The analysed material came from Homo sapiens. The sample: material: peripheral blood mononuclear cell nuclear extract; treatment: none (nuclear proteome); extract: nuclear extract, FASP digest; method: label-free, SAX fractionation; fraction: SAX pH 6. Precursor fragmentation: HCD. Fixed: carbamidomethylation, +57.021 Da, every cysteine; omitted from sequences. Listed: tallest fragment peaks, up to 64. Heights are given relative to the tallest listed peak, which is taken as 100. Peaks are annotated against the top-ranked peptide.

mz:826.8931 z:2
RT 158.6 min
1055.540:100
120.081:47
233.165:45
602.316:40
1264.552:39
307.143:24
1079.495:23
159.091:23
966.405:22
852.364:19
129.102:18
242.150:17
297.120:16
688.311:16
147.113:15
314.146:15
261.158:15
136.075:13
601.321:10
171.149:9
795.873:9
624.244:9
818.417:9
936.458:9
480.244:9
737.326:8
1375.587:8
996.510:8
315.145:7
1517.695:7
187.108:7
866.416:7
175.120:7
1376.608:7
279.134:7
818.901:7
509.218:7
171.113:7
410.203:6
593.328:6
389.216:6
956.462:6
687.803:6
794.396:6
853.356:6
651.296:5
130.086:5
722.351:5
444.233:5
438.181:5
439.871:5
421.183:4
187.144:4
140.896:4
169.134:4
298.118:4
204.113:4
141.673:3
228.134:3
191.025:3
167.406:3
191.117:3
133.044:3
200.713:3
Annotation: 147.113 y1 | 307.143 y2 | 438.181 y3 | 509.218 y4 | 624.244 y5 | 737.326 y6 | 852.364 y7 | 966.405 y8 | 1079.495 y9 | 1264.552 y11 | 261.158 b2 | 389.216 b3 | 129.102 y1-H2O | 130.086 y1-NH3 | 1375.587 y12-NH3 | 687.803 y12-H2O(2+) | 688.311 y12-NH3(2+) | 233.165 a2 | 228.134 LN internal | 242.150 LQ internal | 314.146 QGQ internal | 120.081 immonium F | 133.044 immonium C(cam)
Ranking:
* FLQGQLNDLDAMCK	firm
Modified residues: only the fixed ones | Elemental formula: C70H113N19O23S2 | Calculated mass: 1651.7698 Da | Precursor error: +1.1 ppm | Matched intensity: 48% | Organism: Homo sapiens | Order not fixed by the main ion series: F1-L2, G4-Q5